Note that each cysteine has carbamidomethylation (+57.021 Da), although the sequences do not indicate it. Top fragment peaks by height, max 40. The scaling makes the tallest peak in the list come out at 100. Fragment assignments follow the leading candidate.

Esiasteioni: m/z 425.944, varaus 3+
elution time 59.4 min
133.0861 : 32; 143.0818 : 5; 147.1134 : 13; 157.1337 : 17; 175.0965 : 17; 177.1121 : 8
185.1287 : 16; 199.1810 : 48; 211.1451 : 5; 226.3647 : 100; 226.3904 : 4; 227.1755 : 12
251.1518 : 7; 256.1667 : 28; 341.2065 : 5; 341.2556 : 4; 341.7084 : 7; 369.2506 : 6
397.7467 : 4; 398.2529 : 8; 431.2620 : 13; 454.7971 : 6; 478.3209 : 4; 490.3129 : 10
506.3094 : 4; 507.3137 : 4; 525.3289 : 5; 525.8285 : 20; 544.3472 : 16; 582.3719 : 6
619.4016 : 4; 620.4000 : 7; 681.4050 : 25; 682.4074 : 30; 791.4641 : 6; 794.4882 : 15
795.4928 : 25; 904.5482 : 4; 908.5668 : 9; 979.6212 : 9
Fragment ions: a2 (199.1810), int(LAA) (256.1667), y6 (681.4050), y5 (544.3472), y7 (794.4882), y4 (431.2620), y1 (147.1134), b2 (227.1755), b4 (369.2506), y6++ (341.2065), y10++ (525.3289), y7++ (397.7467), a4 (341.2556)
Best candidate: ILAAILHLGNLK (0.99)
Modifications: none; Molecular formula: C60H106N16O14; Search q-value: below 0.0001; From protein: Unconventional myosin-Id (MYO1D, O94832); Protein positions: 270-281; Residues whose order the peaks leave open: G9-L11

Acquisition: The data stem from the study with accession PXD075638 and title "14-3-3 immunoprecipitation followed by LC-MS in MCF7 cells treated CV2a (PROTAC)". The origin of the sample is Homo sapiens. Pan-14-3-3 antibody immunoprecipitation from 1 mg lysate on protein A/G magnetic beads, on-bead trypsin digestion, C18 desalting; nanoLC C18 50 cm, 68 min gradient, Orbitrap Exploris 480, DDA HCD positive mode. Experimental condition: strain: MCF7; material: cells; extract: pan-14-3-3 immunoprecipitation. Enzyme: trypsin. The instrument in this experiment was Orbitrap Exploris 480; ions were fragmented by HCD.